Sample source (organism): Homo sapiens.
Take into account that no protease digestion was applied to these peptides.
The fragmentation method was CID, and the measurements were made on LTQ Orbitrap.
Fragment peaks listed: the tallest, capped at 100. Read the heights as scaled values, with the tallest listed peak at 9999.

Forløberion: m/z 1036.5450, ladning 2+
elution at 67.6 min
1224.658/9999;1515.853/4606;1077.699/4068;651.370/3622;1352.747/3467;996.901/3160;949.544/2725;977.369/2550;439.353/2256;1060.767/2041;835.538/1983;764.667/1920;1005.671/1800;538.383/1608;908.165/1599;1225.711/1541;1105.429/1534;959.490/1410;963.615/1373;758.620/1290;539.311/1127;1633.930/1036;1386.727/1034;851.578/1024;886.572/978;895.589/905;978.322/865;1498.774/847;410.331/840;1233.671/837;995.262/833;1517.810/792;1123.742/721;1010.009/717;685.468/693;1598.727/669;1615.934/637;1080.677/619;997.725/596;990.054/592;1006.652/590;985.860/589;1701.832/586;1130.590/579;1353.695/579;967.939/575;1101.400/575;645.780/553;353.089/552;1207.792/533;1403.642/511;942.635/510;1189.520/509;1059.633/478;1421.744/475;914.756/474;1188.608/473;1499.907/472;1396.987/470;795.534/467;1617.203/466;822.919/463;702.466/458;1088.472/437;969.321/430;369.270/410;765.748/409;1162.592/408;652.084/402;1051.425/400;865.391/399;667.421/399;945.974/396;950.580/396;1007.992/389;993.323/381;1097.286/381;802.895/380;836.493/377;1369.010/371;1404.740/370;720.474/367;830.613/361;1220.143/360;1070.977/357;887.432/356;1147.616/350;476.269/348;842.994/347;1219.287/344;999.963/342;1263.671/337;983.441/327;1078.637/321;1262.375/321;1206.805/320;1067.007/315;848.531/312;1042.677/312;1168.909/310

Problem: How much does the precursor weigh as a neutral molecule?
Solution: 2071.075 Da, the result of (m/z minus 1.00728) times 2.

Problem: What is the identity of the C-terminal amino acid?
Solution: Threonine [T].

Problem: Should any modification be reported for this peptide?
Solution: No reportable modification.

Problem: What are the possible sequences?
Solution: EQLGEYKFQNALLVRYT
Certainty: high, 99%

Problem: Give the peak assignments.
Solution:
* 539.311 = y9 2+
* 645.780 = b11-H2O 2+
* 651.370 = y5
* 822.919 = y13 2+
* 949.544 = y8
* 1059.633 = y9-H2O
* 1224.658 = y10
* 1352.747 = y11
* 1403.642 = b12-H2O
* 1421.744 = b12
* 1498.774 = y12-NH3
* 1515.853 = y12
* 1517.810 = b13-NH3
* 1701.832 = y14

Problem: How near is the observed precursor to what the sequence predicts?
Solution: The calculated m/z is 1036.5442, so the error is +0.8 ppm.

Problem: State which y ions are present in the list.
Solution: y5, y8, y9, y10, y11, y12, y13 and y14.

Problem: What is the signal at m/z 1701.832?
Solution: m/z 1701.832 = y14; the last 14 residues (GEYKFQNALLVRYT), charge 1+.